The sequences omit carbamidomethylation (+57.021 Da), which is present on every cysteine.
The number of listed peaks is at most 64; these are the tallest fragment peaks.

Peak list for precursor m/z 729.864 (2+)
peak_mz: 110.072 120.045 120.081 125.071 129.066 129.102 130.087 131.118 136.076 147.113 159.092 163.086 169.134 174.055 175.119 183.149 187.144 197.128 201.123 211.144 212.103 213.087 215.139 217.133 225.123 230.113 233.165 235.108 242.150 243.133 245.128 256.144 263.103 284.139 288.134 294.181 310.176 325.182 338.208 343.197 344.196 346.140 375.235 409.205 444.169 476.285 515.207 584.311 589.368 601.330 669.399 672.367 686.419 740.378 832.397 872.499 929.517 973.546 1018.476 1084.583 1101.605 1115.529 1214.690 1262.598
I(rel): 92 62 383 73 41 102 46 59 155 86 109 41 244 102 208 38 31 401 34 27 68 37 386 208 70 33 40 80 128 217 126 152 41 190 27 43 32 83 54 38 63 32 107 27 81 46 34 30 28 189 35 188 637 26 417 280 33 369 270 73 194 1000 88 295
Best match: VPFPWCAPESLR
ID confidence: 99%
Calculated monoisotopic mass: 1457.7126 Da; Matched intensity: 53%; Cleavages seen: 8 of 11; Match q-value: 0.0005; Measured neutral mass: 1457.713 Da; Order not fixed by the main ion series: V1-P2, P8-E9, S10-L11
Matched peaks:
175.119: y(1)
375.235: y(3)
601.330: y(5)
672.367: y(6)
832.397: y(7)
1018.476: y(8)
1115.529: y(9)
1262.598: y(10)
197.128: b(2)
344.196: b(3)
169.134: a(2)
201.123: SL internal
217.133: PF-CO internal
245.128: PF internal
256.144: PW-CO internal
284.139: PW internal
444.169: PWC internal
515.207: PWCA internal
120.081: imm. F
159.092: imm. W

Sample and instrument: Organisms in this study: Spodoptera frugiperda and Trichoplusia ni. The sample: strain: Sf21; material: cells; extract: tryptic peptides, high pH reversed-phase prefractionated; method: MaxQuant Andromeda peak list, HCD FTMS. Digestion protease: trypsin. The software merged each recognised isotope cluster into one peak at charge 1.